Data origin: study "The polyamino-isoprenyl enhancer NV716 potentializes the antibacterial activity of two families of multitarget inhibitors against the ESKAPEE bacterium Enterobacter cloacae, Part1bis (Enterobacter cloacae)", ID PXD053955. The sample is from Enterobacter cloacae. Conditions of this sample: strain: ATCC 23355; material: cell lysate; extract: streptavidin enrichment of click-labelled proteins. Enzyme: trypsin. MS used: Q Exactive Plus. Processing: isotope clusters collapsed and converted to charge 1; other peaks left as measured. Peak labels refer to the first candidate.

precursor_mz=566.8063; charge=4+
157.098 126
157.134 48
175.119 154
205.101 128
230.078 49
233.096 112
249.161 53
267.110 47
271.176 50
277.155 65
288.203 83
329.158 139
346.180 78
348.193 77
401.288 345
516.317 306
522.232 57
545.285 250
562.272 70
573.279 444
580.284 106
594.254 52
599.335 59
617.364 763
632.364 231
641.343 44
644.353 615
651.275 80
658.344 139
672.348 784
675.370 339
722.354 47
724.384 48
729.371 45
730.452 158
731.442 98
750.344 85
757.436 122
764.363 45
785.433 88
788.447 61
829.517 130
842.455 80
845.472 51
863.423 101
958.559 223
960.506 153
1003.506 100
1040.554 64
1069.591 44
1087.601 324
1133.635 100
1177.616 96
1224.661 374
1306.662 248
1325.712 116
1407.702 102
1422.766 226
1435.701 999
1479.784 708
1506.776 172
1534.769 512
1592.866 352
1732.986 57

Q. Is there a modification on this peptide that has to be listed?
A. The answer is no.

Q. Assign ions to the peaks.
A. 175.12 [y(1)]; 267.11 [internal HE]; 271.18 [y(2)-17]; 288.20 [y(2)]; 329.16 [b(3)]; 401.29 [y(3)]; 516.32 [y(4)]; 545.29 [a(5)]; 573.28 [b(5)]; 594.25 [internal PTHEE]; 617.36 [y(5)]; 644.35 [a(6)]; 672.35 [b(6)]; 730.45 [y(6)]; 757.44 [a(7)]; 785.43 [b(7)]; 829.52 [y(7)]; 842.46 [b(8)]; 958.56 [y(8)]; 1040.55 [b(10)]; 1069.59 [y(9)-18]; 1087.60 [y(9)]; 1177.62 [b(11)]; 1224.66 [y(10)]; 1306.66 [b(12)]; 1325.71 [y(11)]; 1407.70 [a(13)]; 1422.77 [y(12)]; 1435.70 [b(13)]; 1479.78 [y(13)]; 1506.78 [a(14)]; 1534.77 [b(14)]; 1592.87 [y(14)]

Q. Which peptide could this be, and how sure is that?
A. {"GDRPFVLGPTHEEVITDLIR": "99%"}